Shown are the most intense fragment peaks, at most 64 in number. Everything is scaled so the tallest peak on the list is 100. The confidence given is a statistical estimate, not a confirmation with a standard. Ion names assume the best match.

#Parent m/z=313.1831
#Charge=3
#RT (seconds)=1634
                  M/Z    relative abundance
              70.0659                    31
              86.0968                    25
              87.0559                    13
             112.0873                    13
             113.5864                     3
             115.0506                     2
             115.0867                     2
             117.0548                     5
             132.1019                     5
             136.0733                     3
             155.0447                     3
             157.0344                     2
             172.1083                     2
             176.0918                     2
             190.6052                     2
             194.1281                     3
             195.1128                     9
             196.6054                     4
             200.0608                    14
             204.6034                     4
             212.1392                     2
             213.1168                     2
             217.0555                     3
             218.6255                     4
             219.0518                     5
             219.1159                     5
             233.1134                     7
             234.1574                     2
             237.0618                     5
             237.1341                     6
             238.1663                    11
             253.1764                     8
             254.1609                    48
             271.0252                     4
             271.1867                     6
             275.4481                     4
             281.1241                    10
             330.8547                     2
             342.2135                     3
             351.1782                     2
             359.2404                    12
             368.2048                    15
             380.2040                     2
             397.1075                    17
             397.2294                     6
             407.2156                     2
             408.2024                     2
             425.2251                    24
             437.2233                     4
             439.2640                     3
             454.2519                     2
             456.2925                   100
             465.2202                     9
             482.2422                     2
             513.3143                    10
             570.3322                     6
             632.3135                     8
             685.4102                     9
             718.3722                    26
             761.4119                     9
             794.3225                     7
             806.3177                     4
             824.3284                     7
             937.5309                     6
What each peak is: 70.0659 -> Imm-P, 86.0968 -> Imm-L/I, 87.0559 -> Imm-N, 112.0873 -> Imm-R-NH3, 115.0506 -> GG internal, 132.1019 -> y(1), 176.0918 -> b(3)-NH3 2+, 204.6034 -> b(4)-NH3 2+, 213.1168 -> b(4) 2+, 233.1134 -> b(5)-NH3 2+, 237.1341 -> b(2)-NH3, 254.1609 -> b(2), 342.2135 -> y(3)-NH3, 351.1782 -> b(3)-NH3, 359.2404 -> y(3), 368.2048 -> b(3), 397.2294 -> a(4), 407.2156 -> b(4)-H2O, 408.2024 -> b(4)-NH3, 425.2251 -> b(4), 439.2640 -> y(4)-NH3, 454.2519 -> a(5), 456.2925 -> y(4), 465.2202 -> b(5)-NH3, 482.2422 -> b(5), 513.3143 -> y(5), 570.3322 -> y(6), 718.3722 -> b(7)-NH3, 937.5309 -> precursor
Peptide candidates: {"RPNGGPRAL": 0.99}
PTMs: none | Formula: C39H68N16O11 | Theoretical neutral mass: 936.5253 Da | Matched intensity: 67% | Backbone bonds with an ion: 6 of 8 | Protein match: Homeobox protein Hox-B4 (HOXB4, P17483) | Protein positions: 243-251 | Neutral mass: 936.527 Da

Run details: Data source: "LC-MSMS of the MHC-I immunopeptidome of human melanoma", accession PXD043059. Sample source (organism): Homo sapiens. Recorded for this sample: extract: MHC class I immunoprecipitated peptides. Was there a digestion step? No, the peptides were measured without protease treatment. The instrument used was orbitrap.